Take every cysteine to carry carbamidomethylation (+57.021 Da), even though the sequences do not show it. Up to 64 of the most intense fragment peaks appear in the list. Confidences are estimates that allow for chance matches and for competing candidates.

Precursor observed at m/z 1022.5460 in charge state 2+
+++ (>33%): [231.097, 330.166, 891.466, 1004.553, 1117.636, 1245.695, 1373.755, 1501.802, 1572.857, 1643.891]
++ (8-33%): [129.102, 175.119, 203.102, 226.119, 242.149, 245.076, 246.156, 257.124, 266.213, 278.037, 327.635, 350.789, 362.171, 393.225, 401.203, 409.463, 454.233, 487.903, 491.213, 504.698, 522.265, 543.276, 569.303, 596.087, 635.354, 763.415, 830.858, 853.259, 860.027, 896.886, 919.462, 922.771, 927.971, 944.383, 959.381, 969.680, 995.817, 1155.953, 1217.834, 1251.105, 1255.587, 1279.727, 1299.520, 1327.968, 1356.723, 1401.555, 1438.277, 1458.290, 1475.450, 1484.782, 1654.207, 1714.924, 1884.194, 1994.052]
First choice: TEVAAAQQQLLQQLEFAR (confidence 99%)
Formula: C89H146N26O29
Theoretical neutral mass: 2043.0749 Da
Error: +1.2 ppm
Protein match: Envoplakin (EVPL, Q92817)
Location: 865-882
Organism: Homo sapiens
Measured neutral mass: 2043.077 Da
Annotated peaks: 175.119 (y1), 246.156 (y2), 393.225 (y3), 522.265 (y4), 635.354 (y5), 763.415 (y6), 891.466 (y7), 1004.553 (y8), 1117.636 (y9), 1245.695 (y10), 1373.755 (y11), 1501.802 (y12), 1572.857 (y13), 1643.891 (y14), 1714.924 (y15), 231.097 (b2), 330.166 (b3), 401.203 (b4), 543.276 (b6), 1356.723 (y11-NH3), 1484.782 (y12-NH3), 454.233 (b5-H2O), 203.102 (a2), 242.149 (internal QL), 257.124 (internal QQ)

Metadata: Species of origin: Homo sapiens. Experimental condition: clinical group: histologically normal; time: adult; material: esophagus; extract: basic reversed-phase peptide fractionation; method: basic reversed-phase fractionation, LTQ Orbitrap Elite; fraction: 14. The peptide ions were fragmented by HCD.